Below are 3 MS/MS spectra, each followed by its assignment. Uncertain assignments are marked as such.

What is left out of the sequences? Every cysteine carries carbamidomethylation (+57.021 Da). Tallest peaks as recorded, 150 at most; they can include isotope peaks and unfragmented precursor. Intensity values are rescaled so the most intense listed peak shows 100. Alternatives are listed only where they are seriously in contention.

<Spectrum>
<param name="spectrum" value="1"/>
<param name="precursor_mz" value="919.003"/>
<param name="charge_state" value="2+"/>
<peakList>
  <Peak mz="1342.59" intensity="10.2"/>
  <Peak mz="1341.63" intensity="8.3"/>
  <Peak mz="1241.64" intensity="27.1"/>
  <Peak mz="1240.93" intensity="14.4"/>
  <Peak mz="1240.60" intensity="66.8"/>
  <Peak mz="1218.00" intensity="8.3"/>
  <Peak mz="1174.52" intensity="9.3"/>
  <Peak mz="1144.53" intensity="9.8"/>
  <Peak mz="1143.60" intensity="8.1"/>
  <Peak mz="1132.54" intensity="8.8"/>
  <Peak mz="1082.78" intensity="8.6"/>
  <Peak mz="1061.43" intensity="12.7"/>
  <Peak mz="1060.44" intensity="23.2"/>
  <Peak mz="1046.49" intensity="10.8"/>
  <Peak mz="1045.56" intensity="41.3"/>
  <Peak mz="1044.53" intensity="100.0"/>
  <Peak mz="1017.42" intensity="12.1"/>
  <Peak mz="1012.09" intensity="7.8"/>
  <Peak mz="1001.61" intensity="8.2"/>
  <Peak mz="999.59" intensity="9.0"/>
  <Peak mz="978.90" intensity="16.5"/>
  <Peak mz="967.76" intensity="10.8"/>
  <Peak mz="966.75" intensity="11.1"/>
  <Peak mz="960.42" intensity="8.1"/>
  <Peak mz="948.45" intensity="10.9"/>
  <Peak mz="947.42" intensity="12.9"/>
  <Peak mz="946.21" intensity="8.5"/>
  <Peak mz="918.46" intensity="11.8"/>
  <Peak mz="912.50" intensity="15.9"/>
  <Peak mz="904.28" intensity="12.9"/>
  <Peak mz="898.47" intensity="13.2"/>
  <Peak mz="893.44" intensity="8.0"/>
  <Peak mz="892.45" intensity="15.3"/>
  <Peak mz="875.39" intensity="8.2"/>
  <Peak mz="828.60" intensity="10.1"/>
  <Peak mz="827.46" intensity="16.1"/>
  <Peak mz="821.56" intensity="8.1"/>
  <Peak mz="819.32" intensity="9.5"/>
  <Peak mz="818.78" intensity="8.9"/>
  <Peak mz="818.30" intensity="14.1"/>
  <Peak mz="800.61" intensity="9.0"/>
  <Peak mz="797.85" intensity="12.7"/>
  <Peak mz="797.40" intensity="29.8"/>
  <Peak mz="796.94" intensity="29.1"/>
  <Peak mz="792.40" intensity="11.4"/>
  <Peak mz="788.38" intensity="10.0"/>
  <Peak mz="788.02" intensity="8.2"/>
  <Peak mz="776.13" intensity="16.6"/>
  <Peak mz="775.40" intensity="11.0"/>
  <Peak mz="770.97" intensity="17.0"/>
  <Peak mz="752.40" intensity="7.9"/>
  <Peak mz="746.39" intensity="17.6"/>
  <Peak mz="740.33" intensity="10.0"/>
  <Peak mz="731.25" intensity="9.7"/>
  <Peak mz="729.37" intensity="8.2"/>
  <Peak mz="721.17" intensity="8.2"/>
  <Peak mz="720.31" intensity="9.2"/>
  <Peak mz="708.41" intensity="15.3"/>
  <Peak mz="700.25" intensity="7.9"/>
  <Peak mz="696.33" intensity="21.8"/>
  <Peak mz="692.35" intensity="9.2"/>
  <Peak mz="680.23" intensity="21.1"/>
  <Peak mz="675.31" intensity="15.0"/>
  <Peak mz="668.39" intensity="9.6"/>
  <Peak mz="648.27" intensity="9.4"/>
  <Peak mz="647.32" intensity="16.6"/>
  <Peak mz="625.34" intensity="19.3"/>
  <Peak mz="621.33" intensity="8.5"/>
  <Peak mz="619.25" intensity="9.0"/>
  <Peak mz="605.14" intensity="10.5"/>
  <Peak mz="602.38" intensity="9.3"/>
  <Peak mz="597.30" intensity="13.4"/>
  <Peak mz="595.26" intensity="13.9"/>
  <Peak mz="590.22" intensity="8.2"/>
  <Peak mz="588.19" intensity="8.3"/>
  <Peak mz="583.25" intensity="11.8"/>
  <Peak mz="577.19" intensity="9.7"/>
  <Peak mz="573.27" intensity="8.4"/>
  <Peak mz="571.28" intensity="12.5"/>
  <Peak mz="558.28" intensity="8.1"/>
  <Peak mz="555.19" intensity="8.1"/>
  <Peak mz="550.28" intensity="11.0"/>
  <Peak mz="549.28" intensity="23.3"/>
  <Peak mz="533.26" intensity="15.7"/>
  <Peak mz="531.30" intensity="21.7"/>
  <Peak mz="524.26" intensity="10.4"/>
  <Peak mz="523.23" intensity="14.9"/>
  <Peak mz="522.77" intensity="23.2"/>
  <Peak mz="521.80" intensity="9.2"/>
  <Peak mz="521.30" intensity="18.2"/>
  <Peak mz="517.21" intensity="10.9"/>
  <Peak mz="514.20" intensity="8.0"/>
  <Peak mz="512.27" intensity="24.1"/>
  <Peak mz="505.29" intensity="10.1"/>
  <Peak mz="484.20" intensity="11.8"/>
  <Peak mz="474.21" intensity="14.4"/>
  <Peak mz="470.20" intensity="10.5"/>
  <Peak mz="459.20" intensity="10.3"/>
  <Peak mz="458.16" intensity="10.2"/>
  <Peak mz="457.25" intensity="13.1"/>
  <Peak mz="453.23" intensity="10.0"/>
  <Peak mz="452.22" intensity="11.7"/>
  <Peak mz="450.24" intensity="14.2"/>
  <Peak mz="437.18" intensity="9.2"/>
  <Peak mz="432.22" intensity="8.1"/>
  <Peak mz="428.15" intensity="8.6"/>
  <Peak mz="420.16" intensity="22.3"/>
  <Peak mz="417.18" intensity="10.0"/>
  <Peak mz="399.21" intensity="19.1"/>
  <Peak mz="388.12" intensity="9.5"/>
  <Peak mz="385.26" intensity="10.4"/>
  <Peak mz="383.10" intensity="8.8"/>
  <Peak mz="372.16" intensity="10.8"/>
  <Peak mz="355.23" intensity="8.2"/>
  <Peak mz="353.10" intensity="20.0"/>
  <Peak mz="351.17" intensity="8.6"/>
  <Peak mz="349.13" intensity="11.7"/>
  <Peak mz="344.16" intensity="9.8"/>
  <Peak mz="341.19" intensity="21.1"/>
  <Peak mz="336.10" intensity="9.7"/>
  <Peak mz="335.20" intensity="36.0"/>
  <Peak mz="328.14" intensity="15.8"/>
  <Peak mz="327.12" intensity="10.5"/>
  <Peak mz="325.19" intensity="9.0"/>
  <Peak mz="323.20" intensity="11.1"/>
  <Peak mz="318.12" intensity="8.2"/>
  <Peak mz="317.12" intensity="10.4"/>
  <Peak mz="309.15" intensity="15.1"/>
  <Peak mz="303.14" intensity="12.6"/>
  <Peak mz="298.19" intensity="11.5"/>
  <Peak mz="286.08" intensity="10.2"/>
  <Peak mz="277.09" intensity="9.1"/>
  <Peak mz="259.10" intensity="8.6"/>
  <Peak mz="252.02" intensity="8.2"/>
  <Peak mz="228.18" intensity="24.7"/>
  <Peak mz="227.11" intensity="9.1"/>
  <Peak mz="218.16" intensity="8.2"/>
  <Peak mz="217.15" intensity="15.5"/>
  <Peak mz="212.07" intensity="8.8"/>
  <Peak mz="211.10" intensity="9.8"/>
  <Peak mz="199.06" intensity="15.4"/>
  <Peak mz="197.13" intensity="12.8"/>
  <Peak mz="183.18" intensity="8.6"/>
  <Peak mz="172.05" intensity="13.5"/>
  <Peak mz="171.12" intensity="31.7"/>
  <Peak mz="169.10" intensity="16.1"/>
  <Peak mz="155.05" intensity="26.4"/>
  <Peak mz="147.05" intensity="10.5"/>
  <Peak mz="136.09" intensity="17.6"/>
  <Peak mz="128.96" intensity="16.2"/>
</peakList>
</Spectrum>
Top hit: MIPGPTPVPETALLAMAK, 99%
Modified residues: none; Chemical formula: C83H141N19O23S2; Theoretical neutral mass: 1835.9889 Da; Neutral mass: 1835.991 Da
What each peak is:
147.05  y1
217.15  a2
227.11  b2-H2O
349.13  y3
399.21  b4
420.16  y4
533.26  y5
597.30  b6
700.25  y7-NH3
775.40  b8-H2O
818.30  y8
947.42  y9
1044.53  y10
1045.56  y10+i
1143.60  y11
1240.60  y12
1341.63  y13

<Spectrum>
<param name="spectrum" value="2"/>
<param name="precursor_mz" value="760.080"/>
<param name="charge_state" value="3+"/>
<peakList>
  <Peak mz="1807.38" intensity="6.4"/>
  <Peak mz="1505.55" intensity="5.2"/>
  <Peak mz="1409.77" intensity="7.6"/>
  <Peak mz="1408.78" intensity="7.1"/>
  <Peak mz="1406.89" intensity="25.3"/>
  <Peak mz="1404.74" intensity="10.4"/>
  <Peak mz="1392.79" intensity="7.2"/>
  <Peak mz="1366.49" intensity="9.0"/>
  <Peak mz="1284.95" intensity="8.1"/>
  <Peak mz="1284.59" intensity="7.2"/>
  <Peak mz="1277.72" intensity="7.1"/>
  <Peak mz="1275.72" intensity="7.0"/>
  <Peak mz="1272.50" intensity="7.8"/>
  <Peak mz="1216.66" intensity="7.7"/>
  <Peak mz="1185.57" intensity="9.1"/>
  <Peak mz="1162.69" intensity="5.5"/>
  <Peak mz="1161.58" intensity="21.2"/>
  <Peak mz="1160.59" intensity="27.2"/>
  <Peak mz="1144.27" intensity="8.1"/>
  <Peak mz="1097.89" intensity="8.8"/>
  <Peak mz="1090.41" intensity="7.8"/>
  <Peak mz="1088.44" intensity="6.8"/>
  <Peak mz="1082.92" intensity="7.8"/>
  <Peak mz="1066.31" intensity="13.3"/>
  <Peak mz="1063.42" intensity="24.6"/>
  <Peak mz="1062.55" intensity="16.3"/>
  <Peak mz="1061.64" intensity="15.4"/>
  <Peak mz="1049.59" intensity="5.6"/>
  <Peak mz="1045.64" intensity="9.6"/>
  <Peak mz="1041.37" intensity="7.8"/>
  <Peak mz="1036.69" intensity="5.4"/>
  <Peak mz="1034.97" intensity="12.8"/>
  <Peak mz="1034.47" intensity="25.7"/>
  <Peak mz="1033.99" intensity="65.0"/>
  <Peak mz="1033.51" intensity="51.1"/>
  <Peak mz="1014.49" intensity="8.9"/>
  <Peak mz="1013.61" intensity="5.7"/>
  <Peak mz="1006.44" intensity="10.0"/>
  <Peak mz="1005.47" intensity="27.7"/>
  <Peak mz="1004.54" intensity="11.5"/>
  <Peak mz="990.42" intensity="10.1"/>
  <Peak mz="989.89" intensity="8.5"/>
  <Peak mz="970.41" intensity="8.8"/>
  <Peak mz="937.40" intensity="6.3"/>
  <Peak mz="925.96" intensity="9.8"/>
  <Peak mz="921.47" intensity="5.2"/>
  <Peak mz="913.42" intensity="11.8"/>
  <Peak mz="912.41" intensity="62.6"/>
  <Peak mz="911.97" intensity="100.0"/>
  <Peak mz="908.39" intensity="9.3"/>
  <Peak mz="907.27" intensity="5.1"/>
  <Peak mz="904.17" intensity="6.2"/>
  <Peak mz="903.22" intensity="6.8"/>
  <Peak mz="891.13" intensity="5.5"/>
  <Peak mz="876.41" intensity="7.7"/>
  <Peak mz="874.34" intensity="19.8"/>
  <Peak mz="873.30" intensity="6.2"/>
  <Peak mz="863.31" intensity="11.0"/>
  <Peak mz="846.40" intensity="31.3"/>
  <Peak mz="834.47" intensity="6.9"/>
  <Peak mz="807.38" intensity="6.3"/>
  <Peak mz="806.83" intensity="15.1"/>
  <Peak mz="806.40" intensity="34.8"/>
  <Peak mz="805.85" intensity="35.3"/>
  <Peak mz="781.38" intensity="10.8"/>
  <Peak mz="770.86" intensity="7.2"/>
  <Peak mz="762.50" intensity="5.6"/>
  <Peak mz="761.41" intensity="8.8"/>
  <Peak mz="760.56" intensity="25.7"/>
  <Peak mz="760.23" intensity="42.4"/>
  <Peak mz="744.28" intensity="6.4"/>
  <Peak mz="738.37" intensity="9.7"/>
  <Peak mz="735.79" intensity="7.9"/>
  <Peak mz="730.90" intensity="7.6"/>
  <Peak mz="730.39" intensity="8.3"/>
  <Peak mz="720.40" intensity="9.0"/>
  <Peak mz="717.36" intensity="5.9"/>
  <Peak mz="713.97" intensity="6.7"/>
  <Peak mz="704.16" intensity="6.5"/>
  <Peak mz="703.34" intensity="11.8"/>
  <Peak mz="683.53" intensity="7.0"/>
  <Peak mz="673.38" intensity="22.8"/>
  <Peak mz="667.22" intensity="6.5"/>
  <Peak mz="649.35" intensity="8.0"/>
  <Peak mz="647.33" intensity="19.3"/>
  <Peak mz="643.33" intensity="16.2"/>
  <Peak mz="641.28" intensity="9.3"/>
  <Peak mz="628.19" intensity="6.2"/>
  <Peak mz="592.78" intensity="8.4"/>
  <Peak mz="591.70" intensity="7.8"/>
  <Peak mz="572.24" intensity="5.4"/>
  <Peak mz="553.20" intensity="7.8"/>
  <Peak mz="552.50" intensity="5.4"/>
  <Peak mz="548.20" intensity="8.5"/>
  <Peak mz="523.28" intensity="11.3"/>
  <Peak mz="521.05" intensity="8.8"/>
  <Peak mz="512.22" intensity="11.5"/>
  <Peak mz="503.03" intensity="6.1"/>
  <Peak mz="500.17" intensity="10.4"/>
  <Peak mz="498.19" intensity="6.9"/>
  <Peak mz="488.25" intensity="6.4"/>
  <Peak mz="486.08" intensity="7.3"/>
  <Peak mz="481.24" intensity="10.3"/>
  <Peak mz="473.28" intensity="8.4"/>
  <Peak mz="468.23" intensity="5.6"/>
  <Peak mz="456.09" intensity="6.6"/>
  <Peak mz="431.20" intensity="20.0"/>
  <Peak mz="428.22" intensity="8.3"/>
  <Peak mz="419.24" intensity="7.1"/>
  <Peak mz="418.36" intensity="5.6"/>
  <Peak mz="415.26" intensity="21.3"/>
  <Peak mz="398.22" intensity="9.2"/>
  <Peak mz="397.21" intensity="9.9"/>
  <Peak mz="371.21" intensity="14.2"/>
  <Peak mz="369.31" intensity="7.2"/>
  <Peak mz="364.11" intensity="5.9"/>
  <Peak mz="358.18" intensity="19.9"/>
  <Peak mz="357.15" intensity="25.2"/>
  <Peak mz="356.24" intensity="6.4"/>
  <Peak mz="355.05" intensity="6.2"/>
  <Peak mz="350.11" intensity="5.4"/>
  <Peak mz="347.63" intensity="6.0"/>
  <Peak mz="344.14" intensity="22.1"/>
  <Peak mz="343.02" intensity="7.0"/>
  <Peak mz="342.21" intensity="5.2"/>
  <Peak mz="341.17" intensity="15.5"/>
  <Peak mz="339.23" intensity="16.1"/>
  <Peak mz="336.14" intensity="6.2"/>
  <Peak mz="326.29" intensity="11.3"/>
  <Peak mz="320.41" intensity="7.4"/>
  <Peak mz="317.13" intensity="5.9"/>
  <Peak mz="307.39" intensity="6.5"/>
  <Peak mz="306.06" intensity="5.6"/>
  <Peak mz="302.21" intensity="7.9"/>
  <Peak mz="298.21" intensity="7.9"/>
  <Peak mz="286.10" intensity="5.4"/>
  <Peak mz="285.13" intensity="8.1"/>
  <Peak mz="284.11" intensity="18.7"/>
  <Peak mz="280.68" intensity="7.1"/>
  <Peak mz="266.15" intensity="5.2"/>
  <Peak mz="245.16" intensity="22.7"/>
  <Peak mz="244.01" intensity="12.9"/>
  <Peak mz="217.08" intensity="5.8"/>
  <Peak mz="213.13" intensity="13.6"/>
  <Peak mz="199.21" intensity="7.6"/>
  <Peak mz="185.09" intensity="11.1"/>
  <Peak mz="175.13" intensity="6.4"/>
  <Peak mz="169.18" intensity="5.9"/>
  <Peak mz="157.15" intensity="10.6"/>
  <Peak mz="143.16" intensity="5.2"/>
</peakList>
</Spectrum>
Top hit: unassigned
Neutral mass: 2277.218 Da

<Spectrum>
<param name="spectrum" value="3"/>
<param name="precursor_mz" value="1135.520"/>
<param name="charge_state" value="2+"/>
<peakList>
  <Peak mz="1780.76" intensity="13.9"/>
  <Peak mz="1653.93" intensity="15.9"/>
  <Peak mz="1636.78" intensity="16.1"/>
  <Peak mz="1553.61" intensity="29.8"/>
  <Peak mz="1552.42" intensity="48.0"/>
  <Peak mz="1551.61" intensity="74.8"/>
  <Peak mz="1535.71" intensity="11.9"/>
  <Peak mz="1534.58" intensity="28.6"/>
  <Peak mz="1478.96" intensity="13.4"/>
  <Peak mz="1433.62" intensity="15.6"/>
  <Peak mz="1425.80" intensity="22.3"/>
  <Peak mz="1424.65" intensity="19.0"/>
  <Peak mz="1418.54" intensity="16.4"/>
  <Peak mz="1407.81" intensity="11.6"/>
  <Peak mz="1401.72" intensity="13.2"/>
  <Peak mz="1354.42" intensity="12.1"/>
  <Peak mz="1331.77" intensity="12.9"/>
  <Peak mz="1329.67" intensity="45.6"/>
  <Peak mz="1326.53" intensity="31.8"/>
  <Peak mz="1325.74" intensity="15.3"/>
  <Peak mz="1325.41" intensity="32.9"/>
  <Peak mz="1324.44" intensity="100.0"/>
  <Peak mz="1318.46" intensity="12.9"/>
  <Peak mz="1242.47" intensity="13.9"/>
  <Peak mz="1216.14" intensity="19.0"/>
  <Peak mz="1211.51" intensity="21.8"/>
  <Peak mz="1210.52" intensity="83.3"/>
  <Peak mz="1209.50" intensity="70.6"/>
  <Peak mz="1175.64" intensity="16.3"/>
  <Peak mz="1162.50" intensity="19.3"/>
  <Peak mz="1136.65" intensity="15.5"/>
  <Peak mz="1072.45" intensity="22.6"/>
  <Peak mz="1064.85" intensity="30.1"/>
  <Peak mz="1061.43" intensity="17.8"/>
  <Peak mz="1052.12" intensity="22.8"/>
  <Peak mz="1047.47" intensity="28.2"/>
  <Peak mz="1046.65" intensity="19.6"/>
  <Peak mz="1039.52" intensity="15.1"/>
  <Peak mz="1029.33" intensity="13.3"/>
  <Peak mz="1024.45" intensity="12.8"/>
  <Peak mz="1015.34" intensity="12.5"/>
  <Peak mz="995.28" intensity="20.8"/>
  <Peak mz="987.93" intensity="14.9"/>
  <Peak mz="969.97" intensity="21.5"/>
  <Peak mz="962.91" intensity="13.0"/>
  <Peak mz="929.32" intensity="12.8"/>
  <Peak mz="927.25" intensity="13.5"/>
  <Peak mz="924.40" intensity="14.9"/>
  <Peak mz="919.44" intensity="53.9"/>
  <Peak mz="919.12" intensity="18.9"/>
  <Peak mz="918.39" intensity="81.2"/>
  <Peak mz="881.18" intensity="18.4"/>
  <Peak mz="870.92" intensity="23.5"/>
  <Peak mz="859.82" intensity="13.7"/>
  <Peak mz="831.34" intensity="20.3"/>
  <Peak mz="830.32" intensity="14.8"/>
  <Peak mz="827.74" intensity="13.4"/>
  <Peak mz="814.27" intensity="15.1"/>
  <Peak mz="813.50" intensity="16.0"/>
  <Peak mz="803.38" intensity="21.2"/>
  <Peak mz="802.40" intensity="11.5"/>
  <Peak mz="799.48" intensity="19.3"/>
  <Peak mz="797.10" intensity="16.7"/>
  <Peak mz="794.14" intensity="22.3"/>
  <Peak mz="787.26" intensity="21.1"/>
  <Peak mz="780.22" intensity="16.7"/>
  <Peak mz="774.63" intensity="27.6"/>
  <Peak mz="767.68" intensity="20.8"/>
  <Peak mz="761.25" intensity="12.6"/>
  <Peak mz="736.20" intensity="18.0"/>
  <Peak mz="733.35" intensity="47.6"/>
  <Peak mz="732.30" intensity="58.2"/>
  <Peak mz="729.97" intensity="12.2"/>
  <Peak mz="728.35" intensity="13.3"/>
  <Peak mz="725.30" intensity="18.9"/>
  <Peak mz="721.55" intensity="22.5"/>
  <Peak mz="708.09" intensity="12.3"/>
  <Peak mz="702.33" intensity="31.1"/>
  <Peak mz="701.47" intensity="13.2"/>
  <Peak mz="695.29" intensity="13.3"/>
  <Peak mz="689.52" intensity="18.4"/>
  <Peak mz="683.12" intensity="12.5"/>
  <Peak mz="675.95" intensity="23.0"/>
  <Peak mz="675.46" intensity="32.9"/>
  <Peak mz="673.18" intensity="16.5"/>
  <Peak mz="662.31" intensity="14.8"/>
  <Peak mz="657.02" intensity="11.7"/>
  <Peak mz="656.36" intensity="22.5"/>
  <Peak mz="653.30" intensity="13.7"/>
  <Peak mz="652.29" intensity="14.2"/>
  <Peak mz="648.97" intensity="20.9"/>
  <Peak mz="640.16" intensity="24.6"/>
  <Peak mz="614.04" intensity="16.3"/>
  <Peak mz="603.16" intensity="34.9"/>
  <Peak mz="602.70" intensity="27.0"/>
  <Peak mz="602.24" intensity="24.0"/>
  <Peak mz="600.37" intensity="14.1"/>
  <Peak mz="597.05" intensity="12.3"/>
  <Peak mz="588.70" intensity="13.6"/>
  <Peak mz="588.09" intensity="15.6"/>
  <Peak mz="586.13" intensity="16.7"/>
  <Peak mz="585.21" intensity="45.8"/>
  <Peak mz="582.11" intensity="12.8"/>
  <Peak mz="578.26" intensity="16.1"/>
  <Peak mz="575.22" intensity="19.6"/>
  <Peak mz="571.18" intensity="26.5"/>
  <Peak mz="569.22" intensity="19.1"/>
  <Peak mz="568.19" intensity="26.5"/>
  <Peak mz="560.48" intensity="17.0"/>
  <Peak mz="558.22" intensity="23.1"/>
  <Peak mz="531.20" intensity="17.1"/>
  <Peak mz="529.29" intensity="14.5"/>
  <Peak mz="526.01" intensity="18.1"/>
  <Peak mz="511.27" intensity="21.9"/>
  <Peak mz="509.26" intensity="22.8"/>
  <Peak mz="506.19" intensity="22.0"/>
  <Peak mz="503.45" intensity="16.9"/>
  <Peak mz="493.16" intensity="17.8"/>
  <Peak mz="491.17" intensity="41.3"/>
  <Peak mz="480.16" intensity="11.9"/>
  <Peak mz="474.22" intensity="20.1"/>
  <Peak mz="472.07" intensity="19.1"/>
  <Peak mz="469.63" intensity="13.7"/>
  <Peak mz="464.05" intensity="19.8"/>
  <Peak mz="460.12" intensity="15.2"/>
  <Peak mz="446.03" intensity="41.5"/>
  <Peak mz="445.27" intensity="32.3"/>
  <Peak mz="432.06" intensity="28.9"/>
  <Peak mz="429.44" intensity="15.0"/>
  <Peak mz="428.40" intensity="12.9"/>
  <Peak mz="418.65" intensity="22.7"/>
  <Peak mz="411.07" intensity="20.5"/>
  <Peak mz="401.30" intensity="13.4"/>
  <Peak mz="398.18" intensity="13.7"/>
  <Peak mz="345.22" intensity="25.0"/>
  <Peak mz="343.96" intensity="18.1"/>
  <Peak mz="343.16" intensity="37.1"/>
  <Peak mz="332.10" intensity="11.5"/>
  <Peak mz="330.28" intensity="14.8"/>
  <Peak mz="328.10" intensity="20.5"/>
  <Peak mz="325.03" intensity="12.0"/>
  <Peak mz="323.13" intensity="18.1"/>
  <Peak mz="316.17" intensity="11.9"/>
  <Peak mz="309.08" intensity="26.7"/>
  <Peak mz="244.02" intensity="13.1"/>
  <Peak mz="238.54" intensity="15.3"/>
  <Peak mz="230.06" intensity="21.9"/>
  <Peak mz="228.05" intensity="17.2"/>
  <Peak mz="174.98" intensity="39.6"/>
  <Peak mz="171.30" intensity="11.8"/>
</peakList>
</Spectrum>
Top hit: NN[+0.9840]NFEVQVDYQSVGSGAGVER, 70%; N[+0.9840]NNFEVQVDYQSVGSGAGVER, 25%
Positional isomers that this scan does not fully resolve.
Neutral mass: 2269.025 Da
What each peak is, taking the likeliest candidate:
174.98  y1
230.06  b2
316.17  a3
460.12  y4
474.22  b4-NH3
491.17  b4
531.20  y5
571.18  y6-NH3
588.09  y6
602.24  b5-H2O
603.16  b5-NH3
675.46  y7
702.33  b6-NH3
732.30  y8
830.32  b7-NH3
831.34  y9
918.39  y10
929.32  b8-NH3
1046.65  y11
1061.43  b9
1209.50  y12
1324.44  y13
1325.41  y13+i
1551.61  y15
1552.42  y15+i

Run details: Sample species: Trichodesmium erythraeum IMS101. Sample conditions: strain: IMS101. The proteins were cleaved with trypsin. MS instrument: Orbitrap Fusion. Fragment masses are of low resolution, good to about 0.5 m/z.